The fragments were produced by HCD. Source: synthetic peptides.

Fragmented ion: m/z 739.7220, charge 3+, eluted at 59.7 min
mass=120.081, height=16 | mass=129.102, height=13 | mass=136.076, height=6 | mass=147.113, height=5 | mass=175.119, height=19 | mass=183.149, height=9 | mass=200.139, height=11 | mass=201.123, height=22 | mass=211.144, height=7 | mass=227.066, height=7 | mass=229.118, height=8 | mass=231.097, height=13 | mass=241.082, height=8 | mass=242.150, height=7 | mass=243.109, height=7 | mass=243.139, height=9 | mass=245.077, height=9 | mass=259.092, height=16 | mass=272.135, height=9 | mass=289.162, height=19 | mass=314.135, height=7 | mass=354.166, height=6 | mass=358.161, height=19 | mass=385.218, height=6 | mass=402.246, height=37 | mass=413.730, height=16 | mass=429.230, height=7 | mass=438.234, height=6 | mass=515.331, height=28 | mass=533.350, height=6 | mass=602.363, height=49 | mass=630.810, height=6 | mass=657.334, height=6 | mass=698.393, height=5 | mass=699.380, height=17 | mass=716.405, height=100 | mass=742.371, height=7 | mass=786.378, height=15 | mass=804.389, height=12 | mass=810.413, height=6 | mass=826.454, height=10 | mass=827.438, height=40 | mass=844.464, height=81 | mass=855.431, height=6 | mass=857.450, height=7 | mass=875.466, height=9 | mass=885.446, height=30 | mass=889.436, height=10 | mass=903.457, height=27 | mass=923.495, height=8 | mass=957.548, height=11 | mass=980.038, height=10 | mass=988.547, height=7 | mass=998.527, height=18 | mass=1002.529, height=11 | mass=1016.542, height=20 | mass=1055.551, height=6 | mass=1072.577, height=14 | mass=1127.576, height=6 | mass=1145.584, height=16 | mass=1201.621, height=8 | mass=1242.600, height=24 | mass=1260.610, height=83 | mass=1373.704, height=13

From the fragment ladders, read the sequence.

The uncharged mass of the precursor at m/z 739.7220 (3+) is 2216.144 Da.

The y ladder begins at 19.018 (water plus a proton) and is read from the C-terminus:
y1 175.119: +156.101 = R
y2 289.162: +114.043 = N
y3 402.246: +113.084 = L/I
y4 515.331: +113.085 = L/I
y5 602.363: +87.032 = S
y6 716.405: +114.042 = N
y7 844.464: +128.059 = Q
y8 957.548: +113.084 = L/I
y9 1072.577: +115.029 = D
y10 1201.621: +129.044 = E
Subtracting the last y ion from MH+: 1015.53 = a stretch of undetermined residues

b ions read from the N-terminal end; the starting point is a proton (1.007):
b2 259.092: +258.085 = perhaps E + E
b(n) 804.389: +545.297 = a stretch of undetermined residues
b(n) 903.457: +99.068 = V
b(n) 1016.542: +113.085 = L/I
b(n) 1145.584: +129.042 = E
b(n) 1260.610: +115.026 = D
b(n) 1373.704: +113.094 = L/I

Partial sequence: <258.085><545.297>VLEDLQNSLLNR. I and L are not distinguished.

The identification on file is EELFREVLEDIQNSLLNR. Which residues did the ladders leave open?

258.085 Da is EE, whose residues add up to 258.085.
545.297 Da is LFRE, whose residues add up to 545.296.
Whole peptide: calculated 2216.144 Da, measured 2216.144.

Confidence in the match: secure
Identified fragments: 120.081 is Imm-F; 175.119 is y1; 201.123 is int SL; 227.066 is int ED-H2O; 229.118 is int EV; 231.097 is a2; 241.082 is b2-H2O; 242.150 is int IQ; 243.109 is int QN; 245.077 is int ED; 259.092 is b2; 272.135 is y2-NH3; 289.162 is y2; 354.166 is b3-H2O; 358.161 is int LED; 385.218 is y3-NH3; 402.246 is y3; 413.730 is y7-H2O^2; 515.331 is y4; 602.363 is y5; 630.810 is b10^2; 657.334 is b5-H2O; 698.393 is y6-H2O; 699.380 is y6-NH3; 716.405 is y6; 742.371 is b12-H2O^2; 786.378 is b6-H2O; 804.389 is b6; 826.454 is y7-H2O; 827.438 is y7-NH3; 844.464 is y7; 875.466 is a7; 885.446 is b7-H2O; 903.457 is b7; 923.495 is y15^2; 957.548 is y8; 980.038 is y16^2; 988.547 is a8; 998.527 is b8-H2O; 1016.542 is b8; 1055.551 is y9-NH3; 1072.577 is y9; 1127.576 is b9-H2O; 1145.584 is b9; 1201.621 is y10; 1242.600 is b10-H2O; 1260.610 is b10; 1373.704 is b11